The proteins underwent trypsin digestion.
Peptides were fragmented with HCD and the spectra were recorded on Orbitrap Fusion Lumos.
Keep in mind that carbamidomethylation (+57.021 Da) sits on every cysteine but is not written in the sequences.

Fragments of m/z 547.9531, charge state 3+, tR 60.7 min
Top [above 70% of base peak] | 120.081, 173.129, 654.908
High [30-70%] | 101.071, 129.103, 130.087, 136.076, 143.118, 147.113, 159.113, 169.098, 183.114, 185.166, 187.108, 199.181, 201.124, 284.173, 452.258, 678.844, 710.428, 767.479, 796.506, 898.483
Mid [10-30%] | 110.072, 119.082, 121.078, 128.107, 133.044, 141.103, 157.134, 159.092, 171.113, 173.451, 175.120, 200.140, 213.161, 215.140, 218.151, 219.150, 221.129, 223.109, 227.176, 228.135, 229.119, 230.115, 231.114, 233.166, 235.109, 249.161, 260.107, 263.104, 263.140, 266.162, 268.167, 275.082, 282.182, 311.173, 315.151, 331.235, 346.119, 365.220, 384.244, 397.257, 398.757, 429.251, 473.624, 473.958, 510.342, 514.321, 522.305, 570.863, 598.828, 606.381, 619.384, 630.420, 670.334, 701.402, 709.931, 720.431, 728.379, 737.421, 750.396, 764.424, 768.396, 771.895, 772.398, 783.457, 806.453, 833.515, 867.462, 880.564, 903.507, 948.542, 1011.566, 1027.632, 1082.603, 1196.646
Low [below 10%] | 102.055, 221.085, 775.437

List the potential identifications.
VSVCNALDCLIIHK
Est. probability: 99%
Next best: nothing close

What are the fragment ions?
imm. H 110.072; y1-H2O 129.103; y1-NH3 130.087; imm. C(cam) 133.044; y1 147.113; a2 159.113; b2-H2O 169.098; b2 187.108; y2-H2O 266.162; b3-H2O 268.167; y2 284.173; int(CNA) 346.119; y3 397.257; y4 510.342; y10^2 598.828; y11-NH3^2 670.334; y11^2 678.844; y12^2 728.379; y13^2 771.895; y13^2 iso1 772.398; y6 783.457; y7 898.483; y8 1011.566; y9 1082.603; y10 1196.646

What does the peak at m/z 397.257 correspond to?
m/z 397.257 is labelled y3, which refers to the last 3 residues (IHK), charge 1+.